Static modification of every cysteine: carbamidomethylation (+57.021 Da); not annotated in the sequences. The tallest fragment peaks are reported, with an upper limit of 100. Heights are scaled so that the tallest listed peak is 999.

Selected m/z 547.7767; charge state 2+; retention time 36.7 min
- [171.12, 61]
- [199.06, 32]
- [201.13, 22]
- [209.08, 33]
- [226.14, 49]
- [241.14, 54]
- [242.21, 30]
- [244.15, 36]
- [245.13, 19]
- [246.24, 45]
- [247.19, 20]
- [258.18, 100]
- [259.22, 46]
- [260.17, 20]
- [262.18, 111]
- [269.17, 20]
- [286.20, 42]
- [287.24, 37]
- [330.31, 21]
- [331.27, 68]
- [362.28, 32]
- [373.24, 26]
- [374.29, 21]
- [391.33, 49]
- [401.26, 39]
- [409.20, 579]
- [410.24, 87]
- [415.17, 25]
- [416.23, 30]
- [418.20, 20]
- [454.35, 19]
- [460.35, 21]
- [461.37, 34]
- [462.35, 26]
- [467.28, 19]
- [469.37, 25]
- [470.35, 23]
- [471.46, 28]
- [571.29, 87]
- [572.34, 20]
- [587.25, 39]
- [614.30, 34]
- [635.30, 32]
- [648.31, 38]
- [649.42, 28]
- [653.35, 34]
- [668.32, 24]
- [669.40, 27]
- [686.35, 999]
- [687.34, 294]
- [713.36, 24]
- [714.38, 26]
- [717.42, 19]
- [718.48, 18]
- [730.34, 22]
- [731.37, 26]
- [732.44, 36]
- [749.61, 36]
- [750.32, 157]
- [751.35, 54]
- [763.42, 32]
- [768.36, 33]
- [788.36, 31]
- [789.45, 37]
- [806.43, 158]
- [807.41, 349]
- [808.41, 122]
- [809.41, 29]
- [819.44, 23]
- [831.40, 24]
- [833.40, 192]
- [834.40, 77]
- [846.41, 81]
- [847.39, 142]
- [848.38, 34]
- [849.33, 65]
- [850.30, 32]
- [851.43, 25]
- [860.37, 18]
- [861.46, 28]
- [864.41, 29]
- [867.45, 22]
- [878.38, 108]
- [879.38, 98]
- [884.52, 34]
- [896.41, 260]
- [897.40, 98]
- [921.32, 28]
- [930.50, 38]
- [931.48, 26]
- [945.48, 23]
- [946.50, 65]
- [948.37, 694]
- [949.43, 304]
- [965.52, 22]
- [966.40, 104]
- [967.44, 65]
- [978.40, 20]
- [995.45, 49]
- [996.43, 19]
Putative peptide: VVSREDFDK - secure, 99%
Formula: C47H75N13O17
Monoisotopic mass: 1093.5404 Da
Precursor mass error: -1.4 ppm
Precursor neutral mass: 1093.539 Da
What each peak is: 171.12: a2; 199.06: b2; 244.15: y2-H2O; 258.18: a3; 262.18: y2; 286.20: b3; 409.20: y3; 410.24: y3 M+1; 571.29: b5; 572.34: b5 M+1; 635.30: y5-H2O; 653.35: y5; 668.32: b6-H2O; 669.40: b6-NH3; 686.35: b6; 687.34: b6 M+1; 833.40: b7; 834.40: b7 M+1; 878.38: y7-H2O; 896.41: y7; 897.40: y7 M+1; 930.50: b8-H2O; 948.37: b8; 949.43: b8 M+1; 978.40: y8-NH3; 995.45: y8; 996.43: y8 M+1

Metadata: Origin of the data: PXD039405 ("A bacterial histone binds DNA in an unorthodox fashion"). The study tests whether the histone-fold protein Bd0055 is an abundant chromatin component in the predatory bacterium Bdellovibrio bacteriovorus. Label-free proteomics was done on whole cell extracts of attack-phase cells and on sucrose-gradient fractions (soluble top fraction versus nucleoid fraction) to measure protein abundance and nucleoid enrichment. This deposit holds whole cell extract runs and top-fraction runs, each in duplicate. Conditions of this sample: organism: Bdellovibrio bacteriovorus; material: cells; extract: sucrose gradient top fraction (soluble cytosolic proteins); method: LTQ Orbitrap Velos, CID, 120 min stepped gradient. Proteolysis was carried out with trypsin. Tandem mass spectra were obtained by CID. Fragments were measured at unit resolution, so match them within 0.5 m/z.